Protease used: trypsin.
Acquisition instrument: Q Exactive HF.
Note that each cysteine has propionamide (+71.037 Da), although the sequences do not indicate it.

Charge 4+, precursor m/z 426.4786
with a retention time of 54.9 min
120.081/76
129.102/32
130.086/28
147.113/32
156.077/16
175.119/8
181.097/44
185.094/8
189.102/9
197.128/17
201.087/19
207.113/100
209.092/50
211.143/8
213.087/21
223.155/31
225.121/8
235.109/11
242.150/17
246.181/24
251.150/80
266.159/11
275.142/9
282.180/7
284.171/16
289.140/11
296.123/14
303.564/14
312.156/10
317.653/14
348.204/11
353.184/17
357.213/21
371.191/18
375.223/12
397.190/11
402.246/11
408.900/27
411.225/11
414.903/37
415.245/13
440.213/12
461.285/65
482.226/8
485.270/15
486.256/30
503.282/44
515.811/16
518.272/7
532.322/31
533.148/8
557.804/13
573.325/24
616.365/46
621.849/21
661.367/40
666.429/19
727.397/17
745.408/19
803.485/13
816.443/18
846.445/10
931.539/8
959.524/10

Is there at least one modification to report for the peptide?
None.

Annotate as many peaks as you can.
120.081 (imm. F); 129.102 (y1-H2O); 130.086 (y1-NH3); 147.113 (y1); 209.092 (b2-H2O); 266.159 (y2-H2O); 284.171 (y2); 296.123 (b3-H2O); 312.156 (internal PDV); 402.246 (y7^2); 414.903 (y11^3); 440.213 (internal PDVQ); 515.811 (y9^2); 573.325 (y10^2); 621.849 (y11^2); 666.429 (y6); 803.485 (y7); 931.539 (y8)

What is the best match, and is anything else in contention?
#1 EPSFPDVQHGVLIHK | 0.99
Probable second peptide in the scan: HLPLAELQEVK (3+), giving 246.181 (y2); 251.150 (b2); 348.204 (b3); 375.223 (y3); 461.285 (b4); 503.282 (y4); 532.322 (b5); 616.365 (y5); 661.367 (b6); 745.408 (y6); 816.443 (y7)